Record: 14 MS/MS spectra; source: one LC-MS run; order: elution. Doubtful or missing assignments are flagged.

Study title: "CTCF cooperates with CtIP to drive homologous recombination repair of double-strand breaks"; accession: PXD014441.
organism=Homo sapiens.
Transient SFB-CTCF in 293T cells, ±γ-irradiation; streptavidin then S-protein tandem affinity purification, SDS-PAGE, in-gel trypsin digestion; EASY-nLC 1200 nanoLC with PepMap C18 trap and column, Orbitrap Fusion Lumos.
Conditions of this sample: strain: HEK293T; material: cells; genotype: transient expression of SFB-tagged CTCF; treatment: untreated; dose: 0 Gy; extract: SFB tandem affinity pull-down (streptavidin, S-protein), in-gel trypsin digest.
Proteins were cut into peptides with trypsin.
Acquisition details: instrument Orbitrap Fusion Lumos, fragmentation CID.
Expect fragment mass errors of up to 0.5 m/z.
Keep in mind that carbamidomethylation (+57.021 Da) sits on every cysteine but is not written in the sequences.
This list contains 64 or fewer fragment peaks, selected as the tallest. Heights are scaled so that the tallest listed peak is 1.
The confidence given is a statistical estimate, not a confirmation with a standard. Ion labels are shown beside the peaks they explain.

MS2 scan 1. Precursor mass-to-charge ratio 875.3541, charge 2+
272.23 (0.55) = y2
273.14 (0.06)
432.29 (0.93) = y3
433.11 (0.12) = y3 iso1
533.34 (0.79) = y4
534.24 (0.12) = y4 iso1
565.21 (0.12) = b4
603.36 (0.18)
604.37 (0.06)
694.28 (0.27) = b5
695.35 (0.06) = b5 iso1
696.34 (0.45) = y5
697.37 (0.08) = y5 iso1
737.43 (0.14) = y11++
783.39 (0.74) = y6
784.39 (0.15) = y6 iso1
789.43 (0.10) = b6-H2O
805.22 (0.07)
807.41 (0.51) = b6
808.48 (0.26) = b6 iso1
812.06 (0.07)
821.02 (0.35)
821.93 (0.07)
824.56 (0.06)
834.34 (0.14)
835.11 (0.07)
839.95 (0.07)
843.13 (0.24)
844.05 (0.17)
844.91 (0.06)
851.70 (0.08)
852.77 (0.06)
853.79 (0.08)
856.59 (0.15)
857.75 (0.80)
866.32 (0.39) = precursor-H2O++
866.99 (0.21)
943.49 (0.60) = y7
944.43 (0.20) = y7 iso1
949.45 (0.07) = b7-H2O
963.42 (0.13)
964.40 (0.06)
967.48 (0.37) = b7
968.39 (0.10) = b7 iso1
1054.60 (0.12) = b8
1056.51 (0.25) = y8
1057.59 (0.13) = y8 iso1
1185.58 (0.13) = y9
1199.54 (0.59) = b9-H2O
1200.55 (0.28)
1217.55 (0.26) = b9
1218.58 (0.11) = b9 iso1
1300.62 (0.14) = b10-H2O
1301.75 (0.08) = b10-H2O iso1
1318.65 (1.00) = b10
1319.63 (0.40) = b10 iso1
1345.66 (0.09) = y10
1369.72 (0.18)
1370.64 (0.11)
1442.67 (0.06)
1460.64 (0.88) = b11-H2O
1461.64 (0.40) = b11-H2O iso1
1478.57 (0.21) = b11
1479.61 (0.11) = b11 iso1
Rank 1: [Formyl]-TFQCELCSYTCPR
Confidence: high, 85%

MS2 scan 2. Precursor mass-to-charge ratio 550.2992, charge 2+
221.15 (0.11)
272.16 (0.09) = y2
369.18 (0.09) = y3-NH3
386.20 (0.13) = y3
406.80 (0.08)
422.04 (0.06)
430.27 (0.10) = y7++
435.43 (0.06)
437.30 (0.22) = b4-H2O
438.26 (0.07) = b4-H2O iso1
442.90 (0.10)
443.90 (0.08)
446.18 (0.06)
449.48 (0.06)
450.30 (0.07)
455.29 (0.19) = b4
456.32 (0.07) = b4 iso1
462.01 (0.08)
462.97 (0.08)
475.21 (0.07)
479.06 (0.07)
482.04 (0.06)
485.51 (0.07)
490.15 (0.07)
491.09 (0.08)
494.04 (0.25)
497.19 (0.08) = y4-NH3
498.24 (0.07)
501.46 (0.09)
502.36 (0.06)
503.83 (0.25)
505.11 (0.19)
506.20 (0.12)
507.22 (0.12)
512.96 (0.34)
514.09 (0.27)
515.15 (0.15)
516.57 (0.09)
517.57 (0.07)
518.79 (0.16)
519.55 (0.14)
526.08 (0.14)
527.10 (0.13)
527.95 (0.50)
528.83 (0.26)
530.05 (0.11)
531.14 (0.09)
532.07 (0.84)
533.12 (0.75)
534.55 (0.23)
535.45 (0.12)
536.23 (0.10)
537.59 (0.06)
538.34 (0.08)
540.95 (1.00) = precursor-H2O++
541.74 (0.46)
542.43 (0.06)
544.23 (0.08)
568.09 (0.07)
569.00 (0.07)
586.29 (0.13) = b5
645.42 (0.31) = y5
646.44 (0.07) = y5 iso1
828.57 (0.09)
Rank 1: [Formyl]-VITIMQNPR
Confidence: high, 85%

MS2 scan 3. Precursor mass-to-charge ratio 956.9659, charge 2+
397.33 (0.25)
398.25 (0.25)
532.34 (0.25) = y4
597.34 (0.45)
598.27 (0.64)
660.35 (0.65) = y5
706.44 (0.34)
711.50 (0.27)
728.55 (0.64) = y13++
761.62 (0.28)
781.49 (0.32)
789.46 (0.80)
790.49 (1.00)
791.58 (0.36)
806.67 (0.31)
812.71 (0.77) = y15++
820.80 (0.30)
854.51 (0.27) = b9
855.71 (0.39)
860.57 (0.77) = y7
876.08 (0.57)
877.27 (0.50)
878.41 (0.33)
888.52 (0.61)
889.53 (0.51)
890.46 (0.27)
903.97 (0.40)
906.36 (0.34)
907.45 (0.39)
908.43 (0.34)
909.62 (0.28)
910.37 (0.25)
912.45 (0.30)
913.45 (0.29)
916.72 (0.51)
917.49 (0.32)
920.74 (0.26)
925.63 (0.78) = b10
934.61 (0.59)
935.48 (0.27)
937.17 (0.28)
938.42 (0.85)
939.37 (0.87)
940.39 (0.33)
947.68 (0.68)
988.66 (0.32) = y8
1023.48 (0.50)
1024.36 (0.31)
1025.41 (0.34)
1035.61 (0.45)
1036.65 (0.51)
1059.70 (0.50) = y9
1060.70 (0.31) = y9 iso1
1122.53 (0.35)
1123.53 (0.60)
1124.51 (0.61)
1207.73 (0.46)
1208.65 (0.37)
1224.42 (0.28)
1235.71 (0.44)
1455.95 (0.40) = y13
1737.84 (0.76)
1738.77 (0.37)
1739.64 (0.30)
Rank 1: [Formyl]-SSSPAPADIAQTVQEDLR
Confidence: moderate, 65%
Close rivals: SS[Formyl]SPAPADIAQTVQEDLR (very low, 20%)
Localization is not certain.

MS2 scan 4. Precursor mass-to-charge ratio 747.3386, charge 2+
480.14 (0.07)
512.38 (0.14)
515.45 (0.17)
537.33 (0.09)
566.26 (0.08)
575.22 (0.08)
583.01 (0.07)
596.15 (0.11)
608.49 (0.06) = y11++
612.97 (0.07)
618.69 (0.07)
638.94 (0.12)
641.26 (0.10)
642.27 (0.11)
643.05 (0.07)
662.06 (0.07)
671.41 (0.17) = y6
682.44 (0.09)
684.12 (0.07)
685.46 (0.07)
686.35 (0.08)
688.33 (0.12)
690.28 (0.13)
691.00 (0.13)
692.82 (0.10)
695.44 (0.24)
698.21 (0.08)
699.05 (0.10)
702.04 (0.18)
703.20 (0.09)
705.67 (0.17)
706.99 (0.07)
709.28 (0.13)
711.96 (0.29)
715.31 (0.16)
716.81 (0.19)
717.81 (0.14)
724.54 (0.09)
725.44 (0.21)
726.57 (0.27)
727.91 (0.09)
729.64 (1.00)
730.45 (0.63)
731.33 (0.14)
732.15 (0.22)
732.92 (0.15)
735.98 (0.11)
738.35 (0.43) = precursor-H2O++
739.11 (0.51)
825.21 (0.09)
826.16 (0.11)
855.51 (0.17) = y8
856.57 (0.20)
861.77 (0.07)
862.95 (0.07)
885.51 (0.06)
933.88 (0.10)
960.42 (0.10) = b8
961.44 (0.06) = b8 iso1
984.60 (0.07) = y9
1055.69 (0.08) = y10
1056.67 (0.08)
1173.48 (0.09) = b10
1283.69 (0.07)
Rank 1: [Formyl]-SYCAEIAHNVSSK
Confidence: moderate, 70%
Close rivals: S[Formyl]YCAEIAHNVSSK (very low, 15%)
Localization is not certain.

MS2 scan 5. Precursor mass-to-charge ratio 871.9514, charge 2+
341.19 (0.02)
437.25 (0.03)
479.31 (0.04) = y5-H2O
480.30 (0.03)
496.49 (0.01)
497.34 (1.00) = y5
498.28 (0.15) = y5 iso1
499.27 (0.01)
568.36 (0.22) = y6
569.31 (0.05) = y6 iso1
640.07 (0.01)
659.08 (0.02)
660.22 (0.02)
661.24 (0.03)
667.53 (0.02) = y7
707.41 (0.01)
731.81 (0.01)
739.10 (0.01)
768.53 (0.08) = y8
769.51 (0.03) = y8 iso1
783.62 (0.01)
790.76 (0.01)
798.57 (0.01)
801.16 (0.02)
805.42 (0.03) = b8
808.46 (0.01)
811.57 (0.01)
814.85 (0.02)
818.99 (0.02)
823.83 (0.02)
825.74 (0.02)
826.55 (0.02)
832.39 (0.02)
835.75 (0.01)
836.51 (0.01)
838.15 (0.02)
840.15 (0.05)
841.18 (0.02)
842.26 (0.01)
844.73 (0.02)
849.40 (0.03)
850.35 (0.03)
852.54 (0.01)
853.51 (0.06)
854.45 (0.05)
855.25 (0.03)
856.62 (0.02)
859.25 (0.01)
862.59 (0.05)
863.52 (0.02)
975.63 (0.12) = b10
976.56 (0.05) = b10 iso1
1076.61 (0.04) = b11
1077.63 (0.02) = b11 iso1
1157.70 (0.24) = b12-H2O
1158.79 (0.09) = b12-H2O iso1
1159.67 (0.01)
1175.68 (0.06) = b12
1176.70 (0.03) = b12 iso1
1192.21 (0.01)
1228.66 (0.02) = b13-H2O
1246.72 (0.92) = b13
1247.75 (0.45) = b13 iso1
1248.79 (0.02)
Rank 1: [Formyl]-SSGPTSLFAVTVAPPGAR
Confidence: very low, 35%

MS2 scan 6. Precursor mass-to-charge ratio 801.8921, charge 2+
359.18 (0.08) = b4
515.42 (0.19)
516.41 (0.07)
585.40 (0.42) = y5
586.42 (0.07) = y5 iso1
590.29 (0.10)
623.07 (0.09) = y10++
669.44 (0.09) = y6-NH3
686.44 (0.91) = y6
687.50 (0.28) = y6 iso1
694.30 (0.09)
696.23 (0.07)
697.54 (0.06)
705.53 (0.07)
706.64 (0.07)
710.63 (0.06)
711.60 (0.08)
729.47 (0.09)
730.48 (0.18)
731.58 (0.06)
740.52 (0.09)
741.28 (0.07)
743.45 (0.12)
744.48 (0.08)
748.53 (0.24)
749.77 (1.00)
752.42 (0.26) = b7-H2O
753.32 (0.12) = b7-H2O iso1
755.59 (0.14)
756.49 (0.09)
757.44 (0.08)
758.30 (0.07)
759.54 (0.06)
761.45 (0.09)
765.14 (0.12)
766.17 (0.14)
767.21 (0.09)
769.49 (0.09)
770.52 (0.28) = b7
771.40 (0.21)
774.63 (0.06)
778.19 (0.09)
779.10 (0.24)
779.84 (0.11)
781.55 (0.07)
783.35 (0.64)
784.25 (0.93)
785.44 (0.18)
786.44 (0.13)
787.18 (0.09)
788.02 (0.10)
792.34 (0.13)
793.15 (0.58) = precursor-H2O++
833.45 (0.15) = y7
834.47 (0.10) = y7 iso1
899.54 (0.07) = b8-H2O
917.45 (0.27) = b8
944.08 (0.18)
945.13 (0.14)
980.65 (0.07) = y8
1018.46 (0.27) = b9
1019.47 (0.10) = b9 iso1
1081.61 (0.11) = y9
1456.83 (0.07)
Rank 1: [Formyl]-TGTAYTFFTPNNIK
Confidence: high, 85%

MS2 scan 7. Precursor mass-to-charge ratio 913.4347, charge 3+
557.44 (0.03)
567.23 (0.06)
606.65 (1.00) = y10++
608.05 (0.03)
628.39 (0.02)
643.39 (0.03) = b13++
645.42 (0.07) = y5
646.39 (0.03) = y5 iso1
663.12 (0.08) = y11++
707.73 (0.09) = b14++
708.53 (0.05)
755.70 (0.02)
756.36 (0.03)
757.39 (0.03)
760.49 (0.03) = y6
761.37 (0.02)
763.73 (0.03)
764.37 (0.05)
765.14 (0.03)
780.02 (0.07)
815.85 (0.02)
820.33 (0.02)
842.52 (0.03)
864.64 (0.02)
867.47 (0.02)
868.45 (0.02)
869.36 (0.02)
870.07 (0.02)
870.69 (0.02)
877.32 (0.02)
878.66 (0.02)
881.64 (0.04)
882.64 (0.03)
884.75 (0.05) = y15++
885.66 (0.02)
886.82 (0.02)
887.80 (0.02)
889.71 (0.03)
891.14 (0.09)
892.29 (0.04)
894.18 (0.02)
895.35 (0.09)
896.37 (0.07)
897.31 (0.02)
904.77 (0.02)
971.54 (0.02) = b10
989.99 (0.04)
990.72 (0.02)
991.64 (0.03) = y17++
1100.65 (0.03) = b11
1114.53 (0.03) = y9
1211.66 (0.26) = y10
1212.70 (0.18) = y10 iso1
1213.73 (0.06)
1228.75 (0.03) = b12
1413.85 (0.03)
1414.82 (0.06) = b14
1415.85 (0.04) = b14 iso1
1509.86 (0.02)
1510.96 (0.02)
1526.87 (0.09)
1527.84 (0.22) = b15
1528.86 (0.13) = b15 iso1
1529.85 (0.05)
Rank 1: VGAN[Deamidated]GEVETLEQGELPPQEDPSWQK
Confidence: high, 85%

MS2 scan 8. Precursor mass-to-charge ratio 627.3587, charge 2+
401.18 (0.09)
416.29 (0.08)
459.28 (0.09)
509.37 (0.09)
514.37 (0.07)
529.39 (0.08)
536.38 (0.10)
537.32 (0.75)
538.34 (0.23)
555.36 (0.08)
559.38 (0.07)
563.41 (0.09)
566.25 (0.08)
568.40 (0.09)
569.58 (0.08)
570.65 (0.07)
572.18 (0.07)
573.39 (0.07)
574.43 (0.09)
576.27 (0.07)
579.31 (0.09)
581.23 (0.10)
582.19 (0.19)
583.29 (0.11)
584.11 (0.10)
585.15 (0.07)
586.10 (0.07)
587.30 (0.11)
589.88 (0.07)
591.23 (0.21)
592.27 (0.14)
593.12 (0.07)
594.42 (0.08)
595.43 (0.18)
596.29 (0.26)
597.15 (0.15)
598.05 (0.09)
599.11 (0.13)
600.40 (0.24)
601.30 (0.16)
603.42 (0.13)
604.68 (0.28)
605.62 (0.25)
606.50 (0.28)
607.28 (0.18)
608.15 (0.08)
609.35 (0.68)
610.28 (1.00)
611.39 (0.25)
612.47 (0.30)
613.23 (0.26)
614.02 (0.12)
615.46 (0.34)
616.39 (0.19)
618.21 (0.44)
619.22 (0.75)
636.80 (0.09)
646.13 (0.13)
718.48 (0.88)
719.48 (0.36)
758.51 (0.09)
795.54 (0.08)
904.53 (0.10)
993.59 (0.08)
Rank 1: unassigned

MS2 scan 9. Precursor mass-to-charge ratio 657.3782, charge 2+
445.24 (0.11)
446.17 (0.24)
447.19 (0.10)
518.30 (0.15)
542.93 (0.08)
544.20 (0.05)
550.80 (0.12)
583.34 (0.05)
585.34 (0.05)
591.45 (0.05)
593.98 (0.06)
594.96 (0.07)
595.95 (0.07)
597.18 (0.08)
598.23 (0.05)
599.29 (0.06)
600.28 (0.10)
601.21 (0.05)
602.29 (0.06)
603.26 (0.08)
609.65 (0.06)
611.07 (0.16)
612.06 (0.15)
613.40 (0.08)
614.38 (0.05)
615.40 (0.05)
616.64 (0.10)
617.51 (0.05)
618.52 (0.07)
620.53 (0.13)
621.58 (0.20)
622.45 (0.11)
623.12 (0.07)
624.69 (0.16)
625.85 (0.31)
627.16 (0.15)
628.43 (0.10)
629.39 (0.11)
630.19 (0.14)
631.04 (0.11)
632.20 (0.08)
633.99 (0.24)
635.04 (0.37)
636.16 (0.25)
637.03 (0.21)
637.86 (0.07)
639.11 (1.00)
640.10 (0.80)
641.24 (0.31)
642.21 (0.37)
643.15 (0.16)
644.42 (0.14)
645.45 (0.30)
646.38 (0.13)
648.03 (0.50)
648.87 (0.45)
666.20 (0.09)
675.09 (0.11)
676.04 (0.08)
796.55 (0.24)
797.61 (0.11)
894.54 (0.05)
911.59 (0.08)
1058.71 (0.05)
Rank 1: no peptide assigned

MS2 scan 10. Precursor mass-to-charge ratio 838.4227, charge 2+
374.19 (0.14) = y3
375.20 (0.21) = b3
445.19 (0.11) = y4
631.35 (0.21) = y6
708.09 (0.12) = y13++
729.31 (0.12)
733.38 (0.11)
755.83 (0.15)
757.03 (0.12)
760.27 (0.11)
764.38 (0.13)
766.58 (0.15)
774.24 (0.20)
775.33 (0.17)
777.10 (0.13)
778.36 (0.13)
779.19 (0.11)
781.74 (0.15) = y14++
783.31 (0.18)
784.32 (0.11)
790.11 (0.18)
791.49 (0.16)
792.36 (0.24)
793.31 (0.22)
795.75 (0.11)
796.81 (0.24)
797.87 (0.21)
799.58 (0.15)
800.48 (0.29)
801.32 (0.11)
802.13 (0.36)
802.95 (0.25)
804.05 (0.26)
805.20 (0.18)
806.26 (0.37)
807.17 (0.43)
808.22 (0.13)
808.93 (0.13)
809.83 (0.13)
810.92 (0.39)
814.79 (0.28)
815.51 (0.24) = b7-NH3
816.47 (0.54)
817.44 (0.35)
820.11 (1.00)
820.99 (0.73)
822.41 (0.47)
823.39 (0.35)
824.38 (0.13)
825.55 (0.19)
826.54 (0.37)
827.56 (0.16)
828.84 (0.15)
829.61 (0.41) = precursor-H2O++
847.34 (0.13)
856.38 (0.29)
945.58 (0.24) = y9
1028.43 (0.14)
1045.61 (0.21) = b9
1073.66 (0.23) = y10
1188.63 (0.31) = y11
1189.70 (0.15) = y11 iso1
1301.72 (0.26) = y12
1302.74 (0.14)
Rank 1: NFILDQTNVS[Formyl]AAAQR
Confidence: high, 85%

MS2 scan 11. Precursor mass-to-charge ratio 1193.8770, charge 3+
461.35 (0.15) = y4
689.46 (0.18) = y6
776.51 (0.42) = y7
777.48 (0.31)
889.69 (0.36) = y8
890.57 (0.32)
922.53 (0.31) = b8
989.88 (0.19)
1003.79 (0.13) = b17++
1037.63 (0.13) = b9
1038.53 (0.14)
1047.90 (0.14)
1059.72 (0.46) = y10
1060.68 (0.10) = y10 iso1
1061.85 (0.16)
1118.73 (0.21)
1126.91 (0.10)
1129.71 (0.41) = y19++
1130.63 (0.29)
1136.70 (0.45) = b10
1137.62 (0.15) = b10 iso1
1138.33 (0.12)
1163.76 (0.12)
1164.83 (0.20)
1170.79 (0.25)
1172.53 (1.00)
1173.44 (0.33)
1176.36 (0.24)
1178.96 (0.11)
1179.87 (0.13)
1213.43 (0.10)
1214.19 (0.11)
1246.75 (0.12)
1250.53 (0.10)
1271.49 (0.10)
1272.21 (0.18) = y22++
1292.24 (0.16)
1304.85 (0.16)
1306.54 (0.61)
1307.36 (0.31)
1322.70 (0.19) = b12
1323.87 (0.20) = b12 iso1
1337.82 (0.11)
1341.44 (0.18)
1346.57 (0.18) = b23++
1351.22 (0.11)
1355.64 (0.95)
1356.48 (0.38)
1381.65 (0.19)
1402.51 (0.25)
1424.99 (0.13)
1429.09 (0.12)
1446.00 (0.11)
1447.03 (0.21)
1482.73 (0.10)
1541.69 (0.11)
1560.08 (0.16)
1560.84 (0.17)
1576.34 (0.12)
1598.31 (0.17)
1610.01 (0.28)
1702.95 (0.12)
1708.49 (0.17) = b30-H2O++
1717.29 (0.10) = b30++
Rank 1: YTEEGKDVDVSVYDFEEEQ[Deamidated]QEGLLSEVNAEK
Confidence: very low, 35%
Close rivals: YTEEGKDVDVSVYDFEEEQQ[Deamidated]EGLLSEVNAEK (very low, 30%); YTEEGKDVDVSVYDFEEEQQEGLLSEVNAEK picked at isotope +1 (very low, 15%)

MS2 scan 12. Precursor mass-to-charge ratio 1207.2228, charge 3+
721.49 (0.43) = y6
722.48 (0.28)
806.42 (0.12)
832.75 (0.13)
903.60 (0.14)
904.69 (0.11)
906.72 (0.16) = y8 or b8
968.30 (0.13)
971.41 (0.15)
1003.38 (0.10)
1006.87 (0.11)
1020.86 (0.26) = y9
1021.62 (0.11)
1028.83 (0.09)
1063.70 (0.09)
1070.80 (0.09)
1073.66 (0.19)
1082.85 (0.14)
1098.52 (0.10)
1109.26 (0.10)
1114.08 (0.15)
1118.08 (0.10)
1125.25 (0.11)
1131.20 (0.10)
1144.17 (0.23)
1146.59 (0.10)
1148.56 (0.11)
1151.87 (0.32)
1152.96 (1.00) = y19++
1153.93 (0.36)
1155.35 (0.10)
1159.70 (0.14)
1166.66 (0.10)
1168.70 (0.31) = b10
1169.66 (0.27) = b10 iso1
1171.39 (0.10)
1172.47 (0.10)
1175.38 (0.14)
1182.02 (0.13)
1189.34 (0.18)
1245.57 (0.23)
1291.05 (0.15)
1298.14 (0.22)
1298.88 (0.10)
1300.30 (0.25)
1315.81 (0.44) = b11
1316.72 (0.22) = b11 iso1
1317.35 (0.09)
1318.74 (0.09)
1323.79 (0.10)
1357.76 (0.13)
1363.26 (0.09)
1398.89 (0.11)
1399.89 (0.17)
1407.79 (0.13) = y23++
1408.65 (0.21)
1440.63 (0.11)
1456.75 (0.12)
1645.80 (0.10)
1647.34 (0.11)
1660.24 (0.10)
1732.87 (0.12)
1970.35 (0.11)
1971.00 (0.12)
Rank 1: VSLTCMITDFFPEDITVEWQWNGQPAENYK picked at isotope +1
Confidence: moderate, 70%
Close rivals: VSLTCMITDFFPEDITVEWQWN[Deamidated]GQPAENYK (very low, 10%); VSLTCMITDFFPEDITVEWQ[Deamidated]WNGQPAENYK (very low, 5%)

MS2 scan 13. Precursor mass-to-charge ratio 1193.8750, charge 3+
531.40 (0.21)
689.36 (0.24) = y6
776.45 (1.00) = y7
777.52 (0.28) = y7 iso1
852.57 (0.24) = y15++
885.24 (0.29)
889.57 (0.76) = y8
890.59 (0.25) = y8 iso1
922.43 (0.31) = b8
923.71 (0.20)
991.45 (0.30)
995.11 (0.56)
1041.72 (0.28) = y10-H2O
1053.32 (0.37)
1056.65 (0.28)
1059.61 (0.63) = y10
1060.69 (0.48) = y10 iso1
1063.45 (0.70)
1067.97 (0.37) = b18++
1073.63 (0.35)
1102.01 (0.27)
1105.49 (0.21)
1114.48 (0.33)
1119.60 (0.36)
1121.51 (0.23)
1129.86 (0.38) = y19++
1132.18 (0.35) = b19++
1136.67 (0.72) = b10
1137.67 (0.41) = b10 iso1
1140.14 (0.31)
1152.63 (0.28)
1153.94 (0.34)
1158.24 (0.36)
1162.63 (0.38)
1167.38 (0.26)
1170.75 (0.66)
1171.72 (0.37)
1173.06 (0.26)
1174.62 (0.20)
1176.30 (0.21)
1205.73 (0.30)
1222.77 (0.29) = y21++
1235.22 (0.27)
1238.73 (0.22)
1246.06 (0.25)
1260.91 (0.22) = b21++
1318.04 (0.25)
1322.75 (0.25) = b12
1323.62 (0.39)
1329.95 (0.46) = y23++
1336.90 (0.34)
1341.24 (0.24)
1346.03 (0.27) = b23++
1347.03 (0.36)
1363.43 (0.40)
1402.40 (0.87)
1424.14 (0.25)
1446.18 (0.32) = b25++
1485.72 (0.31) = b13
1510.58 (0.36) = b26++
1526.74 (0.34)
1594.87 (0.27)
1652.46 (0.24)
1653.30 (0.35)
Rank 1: YTEEGKDVDVSVYDFEEEQQ[Deamidated]EGLLSEVNAEK
Confidence: low, 55%
Close rivals: YTEEGKDVDVSVYDFEEEQ[Deamidated]QEGLLSEVNAEK (very low, 25%)
Localization is not certain.

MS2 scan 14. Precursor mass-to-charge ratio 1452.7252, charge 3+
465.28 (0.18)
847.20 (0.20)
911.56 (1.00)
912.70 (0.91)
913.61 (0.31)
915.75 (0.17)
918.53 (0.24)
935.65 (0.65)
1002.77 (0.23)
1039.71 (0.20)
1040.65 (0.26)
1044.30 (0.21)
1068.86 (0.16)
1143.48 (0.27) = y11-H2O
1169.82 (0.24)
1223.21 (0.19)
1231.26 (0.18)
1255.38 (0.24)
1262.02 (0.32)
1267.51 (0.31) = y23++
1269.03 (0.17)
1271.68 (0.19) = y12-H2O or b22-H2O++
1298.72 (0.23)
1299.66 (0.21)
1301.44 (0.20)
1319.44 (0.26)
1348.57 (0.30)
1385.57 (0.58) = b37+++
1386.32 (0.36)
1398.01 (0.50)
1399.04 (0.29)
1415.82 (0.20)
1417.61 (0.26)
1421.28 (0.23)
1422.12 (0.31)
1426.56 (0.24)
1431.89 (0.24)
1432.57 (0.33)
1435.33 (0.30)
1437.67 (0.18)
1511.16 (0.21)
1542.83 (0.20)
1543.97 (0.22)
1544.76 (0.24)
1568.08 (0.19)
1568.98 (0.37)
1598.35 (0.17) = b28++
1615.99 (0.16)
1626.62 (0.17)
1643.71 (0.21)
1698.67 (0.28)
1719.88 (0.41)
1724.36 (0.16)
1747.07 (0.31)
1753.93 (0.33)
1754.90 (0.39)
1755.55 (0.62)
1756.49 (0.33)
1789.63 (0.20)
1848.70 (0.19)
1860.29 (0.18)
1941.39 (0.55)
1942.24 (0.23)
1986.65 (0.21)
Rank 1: NLPEYALLCQEHAAVLLHRAFLVGMYGQMDPSAQISEAL
Confidence: very low, 35%
Close rivals: GLLHLENASYGIEPLQNSSHFEHIIYRMDDVYKEPLK (very low, 15%)
More than one peptide fits the precursor and some of the fragments.